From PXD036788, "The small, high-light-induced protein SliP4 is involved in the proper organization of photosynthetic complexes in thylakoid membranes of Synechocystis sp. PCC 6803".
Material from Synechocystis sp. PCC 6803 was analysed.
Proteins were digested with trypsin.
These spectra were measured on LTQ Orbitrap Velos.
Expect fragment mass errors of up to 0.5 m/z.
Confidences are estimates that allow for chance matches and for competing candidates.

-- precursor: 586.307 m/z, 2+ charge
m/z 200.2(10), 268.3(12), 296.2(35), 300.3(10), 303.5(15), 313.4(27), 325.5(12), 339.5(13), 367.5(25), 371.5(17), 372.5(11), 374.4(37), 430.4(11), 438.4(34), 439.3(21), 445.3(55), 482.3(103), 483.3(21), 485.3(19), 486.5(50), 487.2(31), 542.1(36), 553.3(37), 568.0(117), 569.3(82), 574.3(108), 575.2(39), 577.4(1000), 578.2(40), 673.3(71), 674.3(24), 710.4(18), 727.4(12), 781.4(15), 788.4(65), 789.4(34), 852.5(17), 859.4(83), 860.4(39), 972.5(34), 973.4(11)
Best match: QAIADVEAAQR
P(correct): 0.99
Matched intensity: 72%
Backbone bonds with an ion: 7 of 10
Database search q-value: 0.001
Organism: Synechocystis sp.
Order taken from the database: Q1-A2, A9-R11
Assignments:
374.4,y3
445.3,y4
574.3,y5
673.3,y6
788.4,y7
859.4,y8
972.5,y9
727.4,b7
296.2,b3-NH3
482.3,b5-NH3
577.4,parent-H2O++
483.3,b5-NH3 iso1
575.2,y5 iso1
674.3,y6 iso1
789.4,y7 iso1
860.4,y8 iso1
973.4,y9 iso1